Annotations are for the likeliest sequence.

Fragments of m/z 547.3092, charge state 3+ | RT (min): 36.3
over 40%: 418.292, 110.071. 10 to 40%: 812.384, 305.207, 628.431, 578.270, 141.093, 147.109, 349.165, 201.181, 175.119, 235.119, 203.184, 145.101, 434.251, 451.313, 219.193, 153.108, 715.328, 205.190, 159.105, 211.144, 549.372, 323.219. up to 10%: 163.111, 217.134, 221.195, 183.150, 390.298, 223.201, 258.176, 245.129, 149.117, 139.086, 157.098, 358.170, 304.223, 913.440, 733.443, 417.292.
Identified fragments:
- 175.119: y1+
- 349.165: y2+
- 578.270: y4+
- 715.328: y5+
- 358.170: y5++
- 812.384: y6+
- 913.440: y7+
- 418.292: b1+
- 628.431: b3+
- 390.298: a1+
- 183.150: internal PL-CO
- 211.144: internal PL
- 235.119: internal PH
- 110.071: immonium H
Leading candidate: (itraq8)-LPLVTPHTQC(pam)R (moderate)
Measured neutral mass: 1638.906 Da

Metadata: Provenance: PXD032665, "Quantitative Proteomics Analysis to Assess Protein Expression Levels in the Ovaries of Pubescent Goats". The origin of the sample is Capra hircus. The study compares ovarian protein abundance between prepubertal and pubertal goats of an indigenous breed to find proteins linked to puberty onset. Left ovaries from three prepubertal and three pubertal goats were labelled with iTRAQ, pooled and analysed together by LC-MS/MS. Sample conditions: strain: Anhui white goat; material: ovary; itraq mix: prepubertal and pubertal ovaries. Proteolytic enzyme: trypsin. Spectra were acquired on Q Exactive HF.